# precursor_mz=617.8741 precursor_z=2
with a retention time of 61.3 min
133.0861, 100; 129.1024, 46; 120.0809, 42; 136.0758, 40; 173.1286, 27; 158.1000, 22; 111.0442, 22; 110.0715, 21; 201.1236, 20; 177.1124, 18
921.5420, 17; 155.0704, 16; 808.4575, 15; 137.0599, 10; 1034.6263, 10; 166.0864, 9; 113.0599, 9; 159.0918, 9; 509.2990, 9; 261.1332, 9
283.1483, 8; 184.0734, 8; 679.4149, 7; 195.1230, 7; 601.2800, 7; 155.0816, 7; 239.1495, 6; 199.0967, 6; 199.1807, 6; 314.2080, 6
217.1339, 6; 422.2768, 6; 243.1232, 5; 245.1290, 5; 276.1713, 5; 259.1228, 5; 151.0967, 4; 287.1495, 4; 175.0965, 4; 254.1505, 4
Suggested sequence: SLLLESGIFKK (prob. 99%)
Intensity explained: 35%; Cleavages seen: 5 of 10; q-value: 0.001; Source protein: Beta/gamma crystallin domain-containing protein 1 (CRYBG1, Q9Y4K1); Position in protein: 94-104; Neutral mass: 1233.734 Da; Residues whose order the peaks leave open: S1-L2, S6-I8, F9-K11
Peaks accounted for: {"120.0809": "Imm-F", "129.1024": "y1-H2O", "173.1286": "a2", "201.1236": "b2", "314.2080": "b3", "422.2768": "y3", "509.2990": "y9-NH3 2+", "679.4149": "y6", "808.4575": "y7", "921.5420": "y8", "1034.6263": "y9"}

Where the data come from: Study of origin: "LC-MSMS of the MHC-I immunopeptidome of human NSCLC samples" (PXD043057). Sample species: Homo sapiens. Sample conditions: material: lung tumor tissue; clinical group: non-small cell lung carcinoma; extract: MHC class I immunoprecipitation (W6/32), eluted peptides. Proteolytic digestion was not part of the sample preparation. The experiment used orbitrap as its mass spectrometer.